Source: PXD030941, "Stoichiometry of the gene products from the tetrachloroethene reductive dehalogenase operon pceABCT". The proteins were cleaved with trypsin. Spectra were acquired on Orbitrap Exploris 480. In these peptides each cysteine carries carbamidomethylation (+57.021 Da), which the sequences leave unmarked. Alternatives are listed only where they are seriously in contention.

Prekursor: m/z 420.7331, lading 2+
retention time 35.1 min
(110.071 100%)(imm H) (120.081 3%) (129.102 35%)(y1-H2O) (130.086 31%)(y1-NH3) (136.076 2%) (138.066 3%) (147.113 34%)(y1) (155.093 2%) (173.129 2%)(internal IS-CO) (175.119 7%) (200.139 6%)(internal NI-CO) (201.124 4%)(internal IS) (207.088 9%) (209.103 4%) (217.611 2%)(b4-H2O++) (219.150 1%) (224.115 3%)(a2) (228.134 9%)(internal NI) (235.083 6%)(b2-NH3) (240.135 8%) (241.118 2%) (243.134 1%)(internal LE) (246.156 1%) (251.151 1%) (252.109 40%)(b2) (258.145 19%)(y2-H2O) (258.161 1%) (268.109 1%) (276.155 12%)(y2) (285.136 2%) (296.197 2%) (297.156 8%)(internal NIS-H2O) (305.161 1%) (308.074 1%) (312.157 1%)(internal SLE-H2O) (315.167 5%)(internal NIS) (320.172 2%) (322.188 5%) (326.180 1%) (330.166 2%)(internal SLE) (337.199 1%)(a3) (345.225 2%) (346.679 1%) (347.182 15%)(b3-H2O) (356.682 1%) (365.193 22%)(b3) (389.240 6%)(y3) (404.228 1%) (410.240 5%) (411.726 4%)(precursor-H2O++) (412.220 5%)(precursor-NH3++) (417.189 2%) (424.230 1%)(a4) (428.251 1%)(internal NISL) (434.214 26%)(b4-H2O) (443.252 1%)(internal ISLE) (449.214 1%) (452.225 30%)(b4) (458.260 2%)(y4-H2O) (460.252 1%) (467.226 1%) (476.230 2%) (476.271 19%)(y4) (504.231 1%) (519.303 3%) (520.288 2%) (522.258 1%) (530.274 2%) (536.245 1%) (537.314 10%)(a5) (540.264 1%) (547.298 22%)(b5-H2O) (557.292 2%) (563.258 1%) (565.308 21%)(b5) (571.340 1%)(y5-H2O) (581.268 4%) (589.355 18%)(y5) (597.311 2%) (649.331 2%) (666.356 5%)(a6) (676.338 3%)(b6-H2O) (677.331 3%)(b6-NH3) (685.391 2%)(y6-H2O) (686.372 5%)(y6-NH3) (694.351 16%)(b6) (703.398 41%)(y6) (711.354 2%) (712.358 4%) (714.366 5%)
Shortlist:
1. HNISLEK (confident)
Modified residues: none
Theoretical neutral mass: 839.4501 Da
Error: +1.8 ppm
Explained intensity: 85%
Bond coverage: 6 of 6
Observed mass: 839.452 Da